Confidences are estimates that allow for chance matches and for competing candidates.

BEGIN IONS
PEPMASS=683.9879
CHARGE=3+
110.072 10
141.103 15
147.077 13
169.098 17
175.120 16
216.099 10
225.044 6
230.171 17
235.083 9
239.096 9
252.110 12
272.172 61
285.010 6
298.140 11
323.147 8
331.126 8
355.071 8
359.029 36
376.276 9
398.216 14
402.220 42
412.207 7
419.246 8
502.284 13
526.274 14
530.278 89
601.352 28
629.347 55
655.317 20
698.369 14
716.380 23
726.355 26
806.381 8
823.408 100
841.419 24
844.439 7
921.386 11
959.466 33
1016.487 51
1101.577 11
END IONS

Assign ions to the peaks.
m/z 175.12: y1
m/z 272.17: y2
m/z 921.39: y8
m/z 402.22: b2
m/z 530.28: b3
m/z 629.35: b4
m/z 716.38: b5
m/z 844.44: b6
m/z 959.47: b7
m/z 1016.49: b8
m/z 398.22: y4-H3PO4
m/z 526.27: y5-H3PO4
m/z 655.32: y6-H3PO4
m/z 726.36: y7-H3PO4
m/z 823.41: y8-H3PO4
m/z 412.21: y8-H3PO4++
m/z 698.37: b5-H2O
m/z 502.28: a3
m/z 601.35: a4
m/z 141.10: PA-CO internal
m/z 169.10: PA internal
m/z 216.10: SQ internal
m/z 298.14: PAE internal
m/z 331.13: SQN[Deamidated] internal
m/z 230.17: tag ion

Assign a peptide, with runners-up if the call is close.
[TMT6plex]-GDQVSQN[Deamidated]GLPAEQGS[Phospho]PR [98%]

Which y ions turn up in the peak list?
y1, y2 and y8.

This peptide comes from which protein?
Spectrin beta chain, non-erythrocytic 1 (Sptbn1, Q62261), residues 2123 to 2139.

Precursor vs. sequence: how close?
Calculation gives m/z 683.9862, hence an error of +2.5 ppm.

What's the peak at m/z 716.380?
It is b5 at m/z 716.380: the first 5 residues (GDQVS), charge 1+.